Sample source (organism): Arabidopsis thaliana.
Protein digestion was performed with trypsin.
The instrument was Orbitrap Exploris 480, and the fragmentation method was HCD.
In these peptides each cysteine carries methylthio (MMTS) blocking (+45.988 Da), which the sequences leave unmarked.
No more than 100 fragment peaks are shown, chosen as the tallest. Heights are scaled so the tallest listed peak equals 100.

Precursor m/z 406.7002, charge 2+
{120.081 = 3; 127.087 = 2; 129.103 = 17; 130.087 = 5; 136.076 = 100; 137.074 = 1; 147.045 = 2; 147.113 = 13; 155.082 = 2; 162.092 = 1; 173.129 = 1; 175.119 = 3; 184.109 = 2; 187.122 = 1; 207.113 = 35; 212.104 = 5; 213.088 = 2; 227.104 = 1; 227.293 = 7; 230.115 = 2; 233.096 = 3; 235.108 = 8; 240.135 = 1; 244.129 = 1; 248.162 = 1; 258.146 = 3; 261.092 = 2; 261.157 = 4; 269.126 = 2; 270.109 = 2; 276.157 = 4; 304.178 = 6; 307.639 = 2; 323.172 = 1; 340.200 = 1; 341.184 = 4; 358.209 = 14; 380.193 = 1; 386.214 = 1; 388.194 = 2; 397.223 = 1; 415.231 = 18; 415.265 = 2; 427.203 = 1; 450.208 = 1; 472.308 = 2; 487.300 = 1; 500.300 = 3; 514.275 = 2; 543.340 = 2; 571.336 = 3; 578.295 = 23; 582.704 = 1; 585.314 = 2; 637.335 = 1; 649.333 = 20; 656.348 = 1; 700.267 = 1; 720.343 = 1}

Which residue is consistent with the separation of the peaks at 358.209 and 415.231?
Between the peaks lies a gap of 57.022, matching glycine (G), for which the residue mass is 57.021.

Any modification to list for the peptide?
No, nothing to report.

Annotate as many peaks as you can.
147.113 = y1 +K | 261.157 = y2 +N | 358.209 = y3 +P | 415.231 = y4 +G | 578.295 = y5 +Y | 649.333 = y6 +A | 235.108 = b2 +YA | 129.103 = y1-H2O | 130.087 = y1-NH3 | 244.129 = y2-NH3 | 340.200 = y3-H2O | 341.184 = y3-NH3 | 397.223 = y4-H2O | 207.113 = a2 | 127.087 = int. GP-CO | 155.082 = int. GP | 184.109 = int. PN-CO | 212.104 = int. PN | 269.126 = int. GPN | 136.076 = immonium Y

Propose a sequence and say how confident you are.
YAYGPNK
Conf.: 0.99